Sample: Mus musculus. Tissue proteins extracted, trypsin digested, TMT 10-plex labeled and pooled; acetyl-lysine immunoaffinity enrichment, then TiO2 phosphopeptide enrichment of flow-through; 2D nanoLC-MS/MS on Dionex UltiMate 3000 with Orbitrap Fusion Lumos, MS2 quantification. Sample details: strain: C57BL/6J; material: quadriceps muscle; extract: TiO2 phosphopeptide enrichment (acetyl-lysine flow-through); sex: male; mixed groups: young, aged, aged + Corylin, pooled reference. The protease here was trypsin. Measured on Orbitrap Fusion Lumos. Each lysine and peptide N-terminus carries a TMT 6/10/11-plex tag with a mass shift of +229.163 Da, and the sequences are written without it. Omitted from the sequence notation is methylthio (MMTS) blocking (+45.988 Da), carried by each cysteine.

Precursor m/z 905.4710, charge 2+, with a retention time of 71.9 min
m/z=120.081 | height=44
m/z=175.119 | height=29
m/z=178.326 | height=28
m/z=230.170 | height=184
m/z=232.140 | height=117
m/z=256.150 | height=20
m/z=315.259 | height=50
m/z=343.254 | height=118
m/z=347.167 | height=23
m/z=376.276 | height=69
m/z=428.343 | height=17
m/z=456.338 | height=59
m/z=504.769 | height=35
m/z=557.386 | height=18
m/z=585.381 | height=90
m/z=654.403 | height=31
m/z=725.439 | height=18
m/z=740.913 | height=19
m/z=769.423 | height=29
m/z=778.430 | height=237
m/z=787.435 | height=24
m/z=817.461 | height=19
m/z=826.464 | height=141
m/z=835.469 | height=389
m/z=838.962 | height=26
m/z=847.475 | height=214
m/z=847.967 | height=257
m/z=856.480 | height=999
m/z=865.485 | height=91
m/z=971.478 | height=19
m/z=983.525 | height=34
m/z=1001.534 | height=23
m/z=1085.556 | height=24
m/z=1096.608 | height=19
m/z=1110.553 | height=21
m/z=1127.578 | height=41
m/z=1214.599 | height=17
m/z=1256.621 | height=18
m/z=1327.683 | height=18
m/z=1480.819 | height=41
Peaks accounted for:
175.119,y1 +R
232.140,y2 +G
347.167,y3 +D
343.254,b1 +L
456.338,b2 +I
585.381,b3 +E
1127.578,y10-H3PO4
1256.621,y11-H3PO4
654.403,b4-H3PO4
725.439,b5-H3PO4
983.525,b7-H3PO4
1096.608,b8-H3PO4
1480.819,b11-H3PO4
740.913,b11-H3PO4 2+
769.423,b12-H3PO4 2+
315.259,a1
428.343,a2
557.386,a3
856.480,prec-H3PO4 2+
230.170,intact tag
Ranking: {"LIES[Phospho]AEELIRDGR": 0.99}
Formula: C71[13C]4H130N20[15N]O28P | Calculated monoisotopic mass: 1808.9236 Da | Precursor error: +2.1 ppm | Protein: DnaJ homolog subfamily C member 3 (Dnajc3, Q91YW3) | Residues: 271-283 | Protein's organism: Mus musculus | Neutral mass: 1808.927 Da